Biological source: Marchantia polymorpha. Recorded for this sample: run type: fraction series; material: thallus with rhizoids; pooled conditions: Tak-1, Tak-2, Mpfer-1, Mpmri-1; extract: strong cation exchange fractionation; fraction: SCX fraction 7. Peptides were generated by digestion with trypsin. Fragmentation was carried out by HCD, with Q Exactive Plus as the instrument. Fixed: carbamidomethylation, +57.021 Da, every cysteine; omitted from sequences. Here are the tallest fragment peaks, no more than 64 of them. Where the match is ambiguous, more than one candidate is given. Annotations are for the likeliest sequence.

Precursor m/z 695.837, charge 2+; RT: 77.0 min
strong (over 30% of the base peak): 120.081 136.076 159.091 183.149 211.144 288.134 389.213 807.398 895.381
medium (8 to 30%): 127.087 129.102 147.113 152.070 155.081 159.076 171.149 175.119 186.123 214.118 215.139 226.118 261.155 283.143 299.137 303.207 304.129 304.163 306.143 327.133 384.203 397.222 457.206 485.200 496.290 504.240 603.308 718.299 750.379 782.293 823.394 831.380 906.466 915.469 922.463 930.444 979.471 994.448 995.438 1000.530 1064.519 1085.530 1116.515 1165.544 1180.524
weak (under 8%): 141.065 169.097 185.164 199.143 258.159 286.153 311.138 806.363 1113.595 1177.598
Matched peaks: 175.119 (y1); 304.163 (y2); 782.293 (y6); 895.381 (y7); 994.448 (y8); 1180.524 (y9); 211.144 (b2); 397.222 (b3); 496.290 (b4); 286.153 (y2-18); 718.299 (y6-64); 831.380 (y7-64); 930.444 (y8-64); 922.463 (b8-18); 183.149 (a2); 159.091 (Imm-W)
Sequence: PLWVISEDM[Oxidation]ER - highly likely, 85% / none of these - less likely, 15%
Formula: C61H95N15O20S
Theoretical neutral mass: 1389.6599 Da
Neutral mass: 1389.659 Da
Residues whose order the peaks leave open: P1-L2, S6-M9